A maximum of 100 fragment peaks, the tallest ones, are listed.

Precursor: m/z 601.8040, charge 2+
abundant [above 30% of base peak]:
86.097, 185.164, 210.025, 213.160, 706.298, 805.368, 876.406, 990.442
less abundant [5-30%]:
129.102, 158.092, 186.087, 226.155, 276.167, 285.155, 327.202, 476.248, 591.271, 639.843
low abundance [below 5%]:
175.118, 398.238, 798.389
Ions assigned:
185.164	a2
990.442	y9
706.298	y6
805.368	y7
213.160	b2
86.097	imm. L/I
876.406	y8
327.202	b3
591.271	y5
276.167	y2
186.087	internal NA
158.092	y1-NH3
476.248	y4
285.155	internal NAV
798.389	b8
175.118	y1
398.238	b4
First choice: VLNAVDDAETR
Certainty: 0.99
Runners-up: none
PTMs: none
Theoretical neutral mass: 1201.5939 Da
Mass error: -0.4 ppm
Bond coverage: 9 of 10
Source protein: Sigma factor AlgU negative regulatory protein (mucA, Q88MZ0)
Position in protein: 26-36
Taxon: Pseudomonas putida
Order not shown by the fragments: V1-L2

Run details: Species sampled: Pseudomonas putida KT2440. The study asks how loss of the tRNA pseudouridine synthases TruA or RluA changes the proteome of Pseudomonas putida, in relation to an elevated mutation frequency. Wild-type, truA deletion and rluA deletion strains were grown in three independent cultures each to mid-log phase and compared by label-free whole-cell proteomics. Conditions of this sample: strain: PaW85 (KT2440 isogenic); material: whole cells; genotype: truA deletion; medium: M9 glucose + casamino acids; time: mid-log phase. Enzymatic digestion was performed using trypsin. MS/MS acquired on LTQ Orbitrap XL.